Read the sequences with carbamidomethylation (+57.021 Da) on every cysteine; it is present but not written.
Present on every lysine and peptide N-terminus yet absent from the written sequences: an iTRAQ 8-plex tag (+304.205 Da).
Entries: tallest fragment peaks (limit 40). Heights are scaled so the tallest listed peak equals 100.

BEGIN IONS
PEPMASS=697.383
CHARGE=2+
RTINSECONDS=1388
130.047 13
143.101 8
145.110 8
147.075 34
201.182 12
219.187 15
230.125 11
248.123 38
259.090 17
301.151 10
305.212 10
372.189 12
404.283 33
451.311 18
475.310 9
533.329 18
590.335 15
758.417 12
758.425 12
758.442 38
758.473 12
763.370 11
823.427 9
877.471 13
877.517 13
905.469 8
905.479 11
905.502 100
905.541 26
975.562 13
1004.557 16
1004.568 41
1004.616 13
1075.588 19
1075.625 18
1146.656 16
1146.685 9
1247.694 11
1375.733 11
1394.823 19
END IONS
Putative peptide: VEGPAFVAATQ - 0.99
Mods: only the fixed ones
Cleavages seen: 9 of 10
Taxon: Arachis hypogaea
Assigned peaks: 905.502 b6; 1004.568 b7; 248.123 y2; 758.442 b5; 147.075 y1; 404.283 b1; 1075.625 b8; 533.329 b2; 1146.656 b9; 590.335 b3; 130.047 y1-NH3; 372.189 y4-H2O; 1247.694 b10; 301.151 y3-H2O; 305.212 whole tag

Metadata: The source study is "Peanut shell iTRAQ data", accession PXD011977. Sampled organism(s): Arachis hypogaea. Recorded for this sample: run type: fraction series; material: shell; extract: high-pH reversed-phase peptide fraction; itraq channels: mixed treatment conditions. The proteins underwent trypsin digestion. The mass spectrometer was TripleTOF 5600.